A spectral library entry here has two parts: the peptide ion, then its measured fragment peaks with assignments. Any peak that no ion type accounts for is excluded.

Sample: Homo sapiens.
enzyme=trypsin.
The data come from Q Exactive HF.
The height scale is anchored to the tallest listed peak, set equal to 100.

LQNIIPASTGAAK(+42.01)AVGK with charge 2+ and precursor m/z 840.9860
126.091; 3% [immonium K(ac)-NH3]
200.140; 15% [NI-CO internal]
225.124; 6% [b2-NH3]
227.176; 5% [II internal]
228.135; 13% [NI internal]
242.150; 42% [b2]
243.109; 11% [QN internal]
303.201; 4% [y3]
339.167; 10% [b3-NH3]
341.218; 14% [NII internal]
356.192; 68% [b3]
374.240; 6% [y4]
441.283; 23% [a4]
452.248; 7% [b4-NH3]
469.277; 35% [b4]
485.238; 5% [PASTGA internal]
544.347; 8% [y5]
565.337; 4% [b5-NH3]
582.358; 5% [b5]
615.383; 6% [y6]
743.443; 5% [y8]
931.516; 4% [y10]
1081.598; 4% [y12-H2O]
1099.608; 100% [y12]
1212.689; 16% [y13]
Confidence: 98%

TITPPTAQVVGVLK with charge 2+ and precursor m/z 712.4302
129.102; 9% [y1-H2O]
130.084; 7% [y1-NH3]
147.112; 15% [y1]
171.112; 20% [TP-CO internal]
187.144; 56% [a2]
199.108; 12% [TP internal]
215.138; 37% [b2]
260.195; 8% [y2]
316.185; 11% [b3]
416.285; 8% [y4]
506.309; 16% [y10^2+]
515.351; 10% [y5]
554.839; 100% [y11^2+]
914.568; 9% [y9]
1011.618; 33% [y10]
1108.662; 26% [y11]
Confidence: 99%

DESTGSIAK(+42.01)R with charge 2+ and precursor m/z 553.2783
84.045; 10% [immonium E-H2O]
86.097; 6% [immonium L/I]
88.040; 8% [a1]
102.055; 11% [immonium E]
112.087; 3% [immonium R-NH3]
126.091; 11% [immonium K(ac)-NH3]
158.093; 3% [y1-NH3]
161.092; 9% [ST-CO internal]
171.076; 14% [ST-H2O internal]
175.119; 27% [y1]
189.087; 6% [ST internal]
217.082; 92% [a2]
227.066; 3% [b2-H2O]
242.150; 4% [AK(+42.01) internal]
245.077; 80% [b2]
314.099; 25% [b3-H2O]
328.196; 14% [y2-NH3]
332.108; 8% [b3]
345.224; 12% [y2]
378.721; 5% [y7-H2O^2+]
399.233; 9% [y3-NH3]
415.148; 7% [b4-H2O]
416.261; 50% [y3]
422.240; 4% [y8-H2O^2+]
529.346; 26% [y4]
616.377; 37% [y5]
655.389; 5% [y6-H2O]
673.399; 100% [y6]
756.435; 5% [y7-H2O]
774.449; 48% [y7]
843.461; 6% [y8-H2O]
861.476; 53% [y8]
Confidence: 99%